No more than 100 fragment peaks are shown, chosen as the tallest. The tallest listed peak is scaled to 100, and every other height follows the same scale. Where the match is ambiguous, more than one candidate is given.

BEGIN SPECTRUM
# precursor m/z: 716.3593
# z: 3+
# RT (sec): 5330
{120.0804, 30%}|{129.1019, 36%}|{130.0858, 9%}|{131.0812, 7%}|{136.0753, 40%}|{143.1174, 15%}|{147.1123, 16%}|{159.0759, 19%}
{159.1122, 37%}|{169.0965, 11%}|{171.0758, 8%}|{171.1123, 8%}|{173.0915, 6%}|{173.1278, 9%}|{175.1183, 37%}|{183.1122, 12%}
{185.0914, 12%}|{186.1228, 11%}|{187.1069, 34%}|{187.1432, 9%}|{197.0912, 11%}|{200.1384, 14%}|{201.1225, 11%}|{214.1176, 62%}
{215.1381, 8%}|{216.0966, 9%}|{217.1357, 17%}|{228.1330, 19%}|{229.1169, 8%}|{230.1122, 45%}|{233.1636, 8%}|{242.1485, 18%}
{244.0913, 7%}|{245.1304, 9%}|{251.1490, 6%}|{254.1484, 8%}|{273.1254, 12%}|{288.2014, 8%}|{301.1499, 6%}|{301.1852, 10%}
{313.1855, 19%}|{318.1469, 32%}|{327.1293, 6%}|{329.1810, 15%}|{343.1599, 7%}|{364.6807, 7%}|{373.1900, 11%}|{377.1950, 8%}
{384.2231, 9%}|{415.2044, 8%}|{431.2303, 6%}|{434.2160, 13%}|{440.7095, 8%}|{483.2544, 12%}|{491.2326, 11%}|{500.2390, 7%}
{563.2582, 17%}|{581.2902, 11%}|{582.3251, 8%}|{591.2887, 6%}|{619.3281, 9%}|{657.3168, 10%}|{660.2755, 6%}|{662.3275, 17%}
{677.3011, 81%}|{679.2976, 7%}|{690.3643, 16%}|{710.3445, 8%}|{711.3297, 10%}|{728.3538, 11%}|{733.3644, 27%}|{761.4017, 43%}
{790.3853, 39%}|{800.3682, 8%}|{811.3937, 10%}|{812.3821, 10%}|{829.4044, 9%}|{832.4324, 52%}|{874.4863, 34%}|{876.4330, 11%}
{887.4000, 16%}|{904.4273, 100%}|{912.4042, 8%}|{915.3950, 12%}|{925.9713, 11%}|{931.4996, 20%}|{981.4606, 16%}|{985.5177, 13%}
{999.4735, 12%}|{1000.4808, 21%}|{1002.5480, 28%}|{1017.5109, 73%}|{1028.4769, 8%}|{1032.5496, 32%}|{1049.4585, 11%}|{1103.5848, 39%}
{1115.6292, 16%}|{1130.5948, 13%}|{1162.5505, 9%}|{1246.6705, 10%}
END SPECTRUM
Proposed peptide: VNVENTATSTILNINEC(cam)VR
How sure: 0.99
PTMs: carbamidomethylation on C17
Chemical formula: C88H151N27O33S
Precursor mass error: -5.9 ppm
Share of listed intensity explained: 35%
Bonds covered: 13 of 18
Protein: Titin (Ttn, A2ASS6)
Protein positions: 22901-22919
Protein's organism: Mus musculus
Observed mass: 2146.056 Da
Residues whose order the peaks leave open: V1-N2, E4-T6, S9-T10, C17-V18
Annotation: 175.1183 y1; 186.1228 a2; 197.0912 b2-NH3; 214.1176 b2; 273.1254 y4-H2O++; 313.1855 b3; 343.1599 int(NVE); 434.2160 y3; 563.2582 y4; 657.3168 b6; 660.2755 y5-NH3; 677.3011 y5; 710.3445 b7-H2O; 711.3297 b7-NH3; 728.3538 b7; 790.3853 y6; 811.3937 b8-H2O; 812.3821 b8-NH3; 829.4044 b8; 887.4000 y7-NH3; 904.4273 y7; 999.4735 b10-H2O; 1000.4808 y8-NH3; 1017.5109 y8; 1130.5948 y9
Likely also present: SVMLQIAATELEK (2+), giving 147.1123 y1; 187.1069 b2; 318.1469 b3; 431.2303 b4; 619.3281 y5; 690.3643 y6; 761.4017 y7; 874.4863 y8; 1002.5480 y9; 1115.6292 y10; 1246.6705 y11

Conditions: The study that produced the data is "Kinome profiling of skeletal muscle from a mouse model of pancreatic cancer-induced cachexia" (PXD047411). The specimen is from Mus musculus. The sample: strain: C57BL/6J; material: quadriceps muscle; extract: multiplexed kinase inhibitor bead enrichment. Peptides were produced with trypsin as the protease. Data were collected with HCD fragmentation on Q Exactive HF.